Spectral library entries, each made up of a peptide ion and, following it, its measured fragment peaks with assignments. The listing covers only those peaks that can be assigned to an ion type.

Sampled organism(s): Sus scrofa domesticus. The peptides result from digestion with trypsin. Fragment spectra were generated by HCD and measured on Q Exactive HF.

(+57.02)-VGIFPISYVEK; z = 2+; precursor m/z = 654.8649
120.081/16.9 [imm. F]
129.102/95.2 [a1]
130.087/4.7 [y1-NH3]
147.113/7.6 [y1]
183.149/8.1 [internal PI-CO]
186.124/17.4 [a2]
211.144/5.7 [internal PI]
214.119/100.0 [b2]
245.129/3.3 [internal FP]
258.145/4.0 [y2-H2O]
276.155/4.3 [y2]
280.166/3.2 [internal PIS-H2O]
298.177/7.2 [internal PIS]
299.209/4.6 [a3]
327.203/21.7 [b3]
375.224/4.8 [y3]
418.232/6.4 [y7^2]
461.241/6.0 [internal PISY]
538.287/3.7 [y4]
560.309/5.1 [internal PISYV]
625.319/11.3 [y5]
689.349/4.1 [internal PISYVE]
738.402/3.1 [y6]
835.457/31.8 [y7]
982.525/18.8 [y8]
1152.632/8.3 [y10]
Match probability: 85%

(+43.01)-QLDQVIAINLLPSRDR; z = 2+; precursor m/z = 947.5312
172.072/16.8 [b1]
175.119/37.6 [y1]
228.134/10.9 [internal QV]
257.161/6.8 [a2]
285.157/12.5 [b2]
341.221/6.9 [internal QVI]
357.177/6.5 [internal LDQ]
383.156/8.5 [b3-NH3]
400.186/7.3 [b3]
528.242/12.6 [b4]
613.306/23.4 [y5-NH3]
627.311/19.0 [b5]
630.332/9.5 [y5]
726.385/6.2 [y6-NH3]
739.428/9.6 [y13-NH3^2]
739.933/10.1 [y13-NH3^2 M+1]
740.398/8.7 [b6]
747.941/76.0 [y13^2]
938.531/10.3 [prec-H2O^2]
939.017/100.0 [prec-NH3^2]
953.515/12.2 [y8-NH3]
1137.642/14.3 [y10-NH3]
1250.726/11.8 [y11-NH3]
1719.949/11.2 [b15]
Match probability: 90%